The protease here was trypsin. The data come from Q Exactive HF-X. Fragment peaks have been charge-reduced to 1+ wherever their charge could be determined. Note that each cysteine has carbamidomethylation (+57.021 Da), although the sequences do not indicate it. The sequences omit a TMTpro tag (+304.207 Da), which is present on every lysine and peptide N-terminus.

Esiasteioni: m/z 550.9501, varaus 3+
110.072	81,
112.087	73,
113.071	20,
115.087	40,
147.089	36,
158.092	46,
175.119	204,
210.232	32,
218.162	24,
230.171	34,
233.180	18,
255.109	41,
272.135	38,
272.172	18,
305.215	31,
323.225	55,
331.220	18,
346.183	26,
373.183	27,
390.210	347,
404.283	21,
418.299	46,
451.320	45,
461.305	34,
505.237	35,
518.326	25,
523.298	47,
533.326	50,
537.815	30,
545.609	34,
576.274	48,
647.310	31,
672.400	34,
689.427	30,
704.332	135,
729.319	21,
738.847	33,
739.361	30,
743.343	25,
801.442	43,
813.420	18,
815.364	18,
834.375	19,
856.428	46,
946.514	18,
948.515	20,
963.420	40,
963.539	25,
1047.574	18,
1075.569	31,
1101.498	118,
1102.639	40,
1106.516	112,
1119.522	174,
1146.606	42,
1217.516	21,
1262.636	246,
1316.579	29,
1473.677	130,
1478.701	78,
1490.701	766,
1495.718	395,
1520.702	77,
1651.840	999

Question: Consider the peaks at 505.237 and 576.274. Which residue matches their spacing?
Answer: They sit 71.037 apart, and that matches alanine (A) (residue mass 71.037).

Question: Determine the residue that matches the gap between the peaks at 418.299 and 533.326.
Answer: The step is 115.027; aspartate (D) has residue mass 115.027 and matches it.

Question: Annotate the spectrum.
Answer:
175.12: y1
390.21: y3
505.24: y4
576.27: y5
647.31: y6
704.33: y7
418.30: b1
533.33: b2
689.43: b3
1075.57: b7
1146.61: b8
158.09: y1-NH3
272.14: y2-NH3
373.18: y3-NH3
815.36: y8-H2O
1101.50: y10-NH3
672.40: b3-NH3
801.44: b4-NH3
1047.57: a7
112.09: R-NH3 immonium
305.22: whole tag

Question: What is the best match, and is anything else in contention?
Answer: LDREEGAADTNR, very strong

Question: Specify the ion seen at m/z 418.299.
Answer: The peak at m/z 418.299 comes from b1, that is, the first residue (L), charge 1+.

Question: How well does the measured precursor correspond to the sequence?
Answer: The mass error is -0.5 ppm, as the calculated m/z is 550.9504.